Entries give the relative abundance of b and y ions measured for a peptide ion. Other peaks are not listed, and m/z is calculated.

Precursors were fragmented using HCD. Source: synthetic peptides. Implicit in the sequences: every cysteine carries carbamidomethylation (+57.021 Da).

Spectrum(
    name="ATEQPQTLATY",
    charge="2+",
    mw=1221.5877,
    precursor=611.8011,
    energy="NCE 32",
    data=[
    (173.09,0.301,"b2"),
    (182.08,1.000,"y1"),
    (283.13,0.744,"y2"),
    (302.13,0.086,"b3"),
    (354.17,0.068,"y3"),
    (430.19,0.137,"b4"),
    (527.25,0.018,"b5"),
    (655.30,0.048,"b6"),
    (756.35,0.114,"b7"),
    (793.41,0.104,"y7"),
    (869.44,0.093,"b8"),
    (940.47,0.075,"b9")
]
)

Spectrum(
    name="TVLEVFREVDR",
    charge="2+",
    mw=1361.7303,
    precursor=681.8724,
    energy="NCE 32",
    data=[
    (175.12,1.000,"y1"),
    (201.12,0.405,"b2"),
    (290.15,0.042,"y2"),
    (314.21,0.100,"b3"),
    (337.68,0.016,"y5++"),
    (389.21,0.155,"y3"),
    (411.22,0.030,"y6++"),
    (443.25,0.122,"b4"),
    (460.75,0.261,"y7++"),
    (487.77,0.007,"b8++"),
    (518.26,0.084,"y4"),
    (525.27,0.027,"y8++"),
    (542.32,0.020,"b5"),
    (581.81,0.136,"y9++"),
    (631.35,0.047,"y10++"),
    (674.36,0.015,"y5"),
    (689.39,0.008,"b6"),
    (821.43,0.013,"y6"),
    (845.49,0.054,"b7"),
    (920.49,0.019,"y7"),
    (974.53,0.086,"b8"),
    (1049.54,0.012,"y8"),
    (1073.60,0.033,"b9"),
    (1162.62,0.022,"y9"),
    (1188.63,0.614,"b10")
]
)

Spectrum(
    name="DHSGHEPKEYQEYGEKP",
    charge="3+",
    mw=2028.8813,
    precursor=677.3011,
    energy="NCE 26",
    data=[
    (116.07,0.531,"y1"),
    (244.17,0.112,"y2"),
    (253.09,0.468,"b2"),
    (340.13,0.074,"b3"),
    (509.22,0.142,"b9++"),
    (534.21,0.085,"b5"),
    (590.75,0.113,"b10++"),
    (593.29,0.145,"y5"),
    (654.78,0.099,"b11++"),
    (663.25,0.355,"b6"),
    (684.33,0.322,"y11++"),
    (719.31,0.110,"b12++"),
    (800.84,0.238,"b13++"),
    (817.38,0.093,"y13++"),
    (829.35,0.179,"b14++"),
    (845.89,0.175,"y14++"),
    (889.41,0.524,"y15++"),
    (893.87,1.000,"b15++"),
    (957.92,0.621,"b16++"),
    (957.93,0.621,"y16++")
]
)

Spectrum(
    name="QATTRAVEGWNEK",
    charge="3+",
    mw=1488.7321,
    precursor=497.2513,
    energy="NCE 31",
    data=[
    (147.11,0.445,"y1"),
    (200.10,0.048,"b2"),
    (276.16,0.151,"y2"),
    (390.20,0.273,"y3"),
    (544.78,0.162,"y9++"),
    (576.28,0.191,"y4"),
    (595.30,0.565,"y10++"),
    (633.30,0.707,"y5"),
    (645.83,1.000,"y11++"),
    (672.32,0.085,"b12++"),
    (681.34,0.413,"y12++"),
    (762.34,0.682,"y6")
]
)

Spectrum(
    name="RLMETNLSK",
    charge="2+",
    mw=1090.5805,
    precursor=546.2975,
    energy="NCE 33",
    data=[
    (147.11,0.419,"y1"),
    (234.14,0.455,"y2"),
    (270.19,0.026,"b2"),
    (316.17,0.017,"b5++"),
    (347.23,0.085,"y3"),
    (401.23,0.062,"b3"),
    (429.73,0.025,"b7++"),
    (461.27,0.018,"y4"),
    (473.24,0.029,"b8++"),
    (530.28,0.179,"b4"),
    (562.32,0.027,"y5"),
    (631.32,0.160,"b5"),
    (691.36,0.020,"y6"),
    (745.37,1.000,"b6"),
    (858.45,0.328,"b7"),
    (935.49,0.019,"y8"),
    (945.48,0.279,"b8")
]
)

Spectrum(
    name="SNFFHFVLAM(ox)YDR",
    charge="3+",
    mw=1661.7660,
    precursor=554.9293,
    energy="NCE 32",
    data=[
    (175.12,0.578,"y1"),
    (202.08,0.752,"b2"),
    (290.15,0.118,"y2"),
    (300.63,0.104,"y4++"),
    (336.14,0.194,"y5++"),
    (349.15,0.075,"b3"),
    (392.69,0.058,"y6++"),
    (453.21,0.890,"y3"),
    (584.28,0.439,"y9++"),
    (600.24,0.780,"y4"),
    (633.28,0.203,"b5"),
    (657.82,0.156,"y10++"),
    (671.28,1.000,"y5"),
    (731.35,0.197,"y11++"),
    (780.35,0.380,"b6"),
    (784.37,0.547,"y6"),
    (788.37,0.089,"y12++"),
    (879.41,0.442,"b7"),
    (883.43,0.320,"y7"),
    (992.50,0.172,"b8"),
    (1030.50,0.437,"y8"),
    (1063.54,0.056,"b9"),
    (1167.56,0.096,"y9")
]
)

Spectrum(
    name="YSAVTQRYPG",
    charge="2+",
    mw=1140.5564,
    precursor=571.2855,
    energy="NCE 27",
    data=[
    (173.09,0.425,"y2"),
    (251.10,0.264,"b2"),
    (322.14,0.259,"b3"),
    (336.16,0.051,"y3"),
    (361.19,0.056,"y6++"),
    (403.71,0.069,"b7++"),
    (410.72,0.030,"y7++"),
    (421.21,0.104,"b4"),
    (446.24,0.033,"y8++"),
    (485.24,0.040,"b8++"),
    (489.75,0.019,"y9++"),
    (492.26,0.111,"y4"),
    (522.26,0.026,"b5"),
    (533.77,0.023,"b9++"),
    (620.32,0.216,"y5"),
    (650.31,0.008,"b6"),
    (721.36,1.000,"y6"),
    (806.42,0.118,"b7"),
    (820.43,0.336,"y7"),
    (891.47,0.438,"y8"),
    (969.48,0.254,"b8"),
    (978.50,0.214,"y9")
]
)

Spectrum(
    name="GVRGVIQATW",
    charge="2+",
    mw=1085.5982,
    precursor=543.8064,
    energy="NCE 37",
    data=[
    (157.10,0.021,"b2"),
    (205.10,1.000,"y1"),
    (235.15,0.015,"b5++"),
    (291.69,0.045,"b6++"),
    (306.14,0.583,"y2"),
    (313.20,0.138,"b3"),
    (355.72,0.078,"b7++"),
    (370.22,0.047,"b4"),
    (377.18,0.009,"y3"),
    (391.24,0.030,"b8++"),
    (441.76,0.022,"b9++"),
    (469.29,0.333,"b5"),
    (505.24,0.004,"y4"),
    (582.37,0.596,"b6"),
    (710.43,0.717,"b7"),
    (781.47,0.482,"b8"),
    (882.52,0.242,"b9"),
    (930.52,0.012,"y8")
]
)